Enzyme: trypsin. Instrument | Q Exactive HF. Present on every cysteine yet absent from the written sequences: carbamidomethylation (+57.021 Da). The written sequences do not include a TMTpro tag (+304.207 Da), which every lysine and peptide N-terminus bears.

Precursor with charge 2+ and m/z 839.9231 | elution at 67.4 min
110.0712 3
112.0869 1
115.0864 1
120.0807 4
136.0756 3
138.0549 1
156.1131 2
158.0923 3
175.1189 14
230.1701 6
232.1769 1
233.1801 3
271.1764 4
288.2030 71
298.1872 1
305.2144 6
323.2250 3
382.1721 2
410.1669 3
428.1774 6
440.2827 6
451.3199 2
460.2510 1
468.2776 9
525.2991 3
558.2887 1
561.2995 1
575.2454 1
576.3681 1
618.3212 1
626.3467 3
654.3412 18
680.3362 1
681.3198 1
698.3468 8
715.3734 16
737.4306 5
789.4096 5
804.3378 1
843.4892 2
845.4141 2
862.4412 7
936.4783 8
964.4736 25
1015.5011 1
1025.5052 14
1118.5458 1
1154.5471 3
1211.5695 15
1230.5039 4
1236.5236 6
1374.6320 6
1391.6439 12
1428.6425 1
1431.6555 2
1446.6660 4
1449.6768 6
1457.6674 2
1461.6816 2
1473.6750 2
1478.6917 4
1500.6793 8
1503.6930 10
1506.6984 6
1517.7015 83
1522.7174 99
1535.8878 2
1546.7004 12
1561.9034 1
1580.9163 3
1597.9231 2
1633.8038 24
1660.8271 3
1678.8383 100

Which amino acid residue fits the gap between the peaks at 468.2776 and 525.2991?
Measured gap 57.0215 versus residue mass 57.0215: a match to glycine (G).

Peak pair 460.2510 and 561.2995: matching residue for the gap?
The peaks are 101.0485 apart, matching threonine (T) with residue mass 101.0477.

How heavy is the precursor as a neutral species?
Neutral mass: 1677.832 Da; formula: (m/z − 1.00728) × 2.

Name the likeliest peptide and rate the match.
YGEYFPGTGDLR
Confidence in the match: 0.99

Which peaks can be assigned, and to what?
112.09 = R-NH3 immonium, 120.08 = F immonium, 136.08 = Y immonium, 158.09 = y1-NH3, 175.12 = y1, 271.18 = y2-NH3, 288.20 = y2, 305.21 = tag ion, 428.18 = internal PGTGD, 440.28 = a1, 460.25 = y4, 468.28 = b1, 525.30 = b2, 561.30 = y5, 618.32 = y6, 626.35 = a3, 654.34 = b3, 698.35 = y7-NH3, 715.37 = y7, 845.41 = y8-NH3, 862.44 = y8, 936.48 = a5, 964.47 = b5, 1025.51 = y9, 1118.55 = b7, 1154.55 = y10, 1211.57 = y11, 1391.64 = b10, 1678.84 = prec

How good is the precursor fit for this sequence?
Taking 839.9234 as the calculated m/z, the error equals -0.4 ppm.

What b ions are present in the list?
b1, b2, b3, b5, b7 and b10.